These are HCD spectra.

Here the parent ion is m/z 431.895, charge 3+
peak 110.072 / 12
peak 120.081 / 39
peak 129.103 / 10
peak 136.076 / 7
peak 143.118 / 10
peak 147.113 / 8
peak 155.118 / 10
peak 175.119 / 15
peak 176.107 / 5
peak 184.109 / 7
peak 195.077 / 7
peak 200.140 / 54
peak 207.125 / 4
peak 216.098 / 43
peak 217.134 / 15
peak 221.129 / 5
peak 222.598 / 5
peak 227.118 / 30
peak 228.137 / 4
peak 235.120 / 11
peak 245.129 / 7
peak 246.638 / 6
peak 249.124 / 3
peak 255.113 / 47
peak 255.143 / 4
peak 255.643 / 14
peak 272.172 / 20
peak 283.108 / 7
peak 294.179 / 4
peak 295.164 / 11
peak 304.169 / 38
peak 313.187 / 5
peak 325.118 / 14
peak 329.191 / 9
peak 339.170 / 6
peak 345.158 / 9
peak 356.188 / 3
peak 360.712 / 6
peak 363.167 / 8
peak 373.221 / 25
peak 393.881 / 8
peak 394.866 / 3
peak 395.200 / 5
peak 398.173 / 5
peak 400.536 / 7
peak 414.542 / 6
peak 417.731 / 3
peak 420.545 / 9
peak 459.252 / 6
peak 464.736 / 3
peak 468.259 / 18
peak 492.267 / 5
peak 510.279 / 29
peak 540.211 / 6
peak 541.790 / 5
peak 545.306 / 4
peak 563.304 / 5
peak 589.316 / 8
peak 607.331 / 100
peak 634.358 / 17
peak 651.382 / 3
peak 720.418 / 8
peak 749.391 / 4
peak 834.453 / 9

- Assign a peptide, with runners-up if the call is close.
  1) NPFTNLPHTPR	99%

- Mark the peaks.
  m/z 175.12: y1
m/z 272.17: y2
m/z 373.22: y3
m/z 510.28: y4
m/z 255.64: y4 2+
m/z 607.33: y5
m/z 304.17: y5 2+
m/z 720.42: y6
m/z 360.71: y6 2+
m/z 834.45: y7
m/z 417.73: y7 2+
m/z 468.26: y8 2+
m/z 541.79: y9 2+
m/z 393.88: y10 3+
m/z 255.14: y2-NH3
m/z 492.27: y4-H2O
m/z 246.64: y4-H2O 2+
m/z 589.32: y5-H2O
m/z 295.16: y5-H2O 2+
m/z 459.25: y8-H2O 2+
m/z 195.08: b2-NH3
m/z 184.11: a2
m/z 200.14: NL-CO internal
m/z 207.13: PH-CO internal
m/z 216.10: TN internal
m/z 217.13: PF-CO internal
m/z 221.13: FT-CO internal
m/z 228.14: NL internal
m/z 235.12: PH internal
m/z 245.13: PF internal
m/z 249.12: FT internal
m/z 345.16: FTN-H2O internal
m/z 363.17: FTN internal
m/z 110.07: imm. H
m/z 120.08: imm. F